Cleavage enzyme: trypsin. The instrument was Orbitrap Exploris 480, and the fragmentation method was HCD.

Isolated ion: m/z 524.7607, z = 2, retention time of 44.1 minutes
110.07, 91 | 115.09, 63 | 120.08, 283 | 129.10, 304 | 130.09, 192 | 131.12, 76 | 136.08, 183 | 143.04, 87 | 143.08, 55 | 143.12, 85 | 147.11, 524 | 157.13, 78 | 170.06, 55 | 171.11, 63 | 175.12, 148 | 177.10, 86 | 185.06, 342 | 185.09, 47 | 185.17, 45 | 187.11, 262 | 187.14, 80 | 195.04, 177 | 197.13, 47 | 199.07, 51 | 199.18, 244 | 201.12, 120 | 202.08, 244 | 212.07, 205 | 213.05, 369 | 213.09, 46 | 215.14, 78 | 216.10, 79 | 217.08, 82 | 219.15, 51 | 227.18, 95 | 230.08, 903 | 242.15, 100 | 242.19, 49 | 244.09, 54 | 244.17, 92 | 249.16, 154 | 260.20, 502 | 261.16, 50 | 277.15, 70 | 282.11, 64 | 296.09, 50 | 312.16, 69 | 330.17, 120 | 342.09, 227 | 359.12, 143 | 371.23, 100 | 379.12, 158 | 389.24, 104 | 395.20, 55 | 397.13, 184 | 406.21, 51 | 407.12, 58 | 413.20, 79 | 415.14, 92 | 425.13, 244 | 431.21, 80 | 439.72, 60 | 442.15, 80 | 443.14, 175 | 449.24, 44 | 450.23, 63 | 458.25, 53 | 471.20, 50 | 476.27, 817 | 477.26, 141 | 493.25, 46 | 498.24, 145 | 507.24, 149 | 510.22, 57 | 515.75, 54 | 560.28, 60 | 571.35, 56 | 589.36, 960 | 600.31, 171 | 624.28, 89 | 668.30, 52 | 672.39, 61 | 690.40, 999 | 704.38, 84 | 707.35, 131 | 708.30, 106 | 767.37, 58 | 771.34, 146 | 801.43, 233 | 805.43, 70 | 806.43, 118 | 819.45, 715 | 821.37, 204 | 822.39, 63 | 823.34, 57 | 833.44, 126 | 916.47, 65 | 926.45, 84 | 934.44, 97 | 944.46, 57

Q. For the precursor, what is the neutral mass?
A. 1047.507 Da, the result of (m/z minus 1.00728) times 2.

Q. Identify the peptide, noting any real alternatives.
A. DNETLSELK
P(correct): 0.99
Other candidates: none close

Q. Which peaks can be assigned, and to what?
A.
129.10  y(1)-H2O
130.09  y(1)-NH3
147.11  y(1)
187.14  int. TL-CO
197.13  int. TL-H2O
199.07  int. SE-H2O
201.12  int. LS
202.08  a(2)
212.07  b(2)-H2O
213.05  b(2)-NH3
215.14  int. TL
216.10  int. NE-CO
217.08  int. SE
230.08  b(2)
242.19  y(2)-H2O
244.09  int. NE
260.20  y(2)
312.16  int. LSE-H2O
330.17  int. LSE
342.09  b(3)-NH3
359.12  b(3)
371.23  y(3)-H2O
389.24  y(3)
431.21  int. ETLS
443.14  b(4)-NH3
476.27  y(4)
571.35  y(5)-H2O
589.36  y(5)
672.39  y(6)-H2O
690.40  y(6)
801.43  y(7)-H2O
819.45  y(7)
916.47  y(8)-NH3

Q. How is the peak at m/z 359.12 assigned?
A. The peak at m/z 359.12 is assigned to b(3), which represents the first 3 residues (DNE), charge 1+.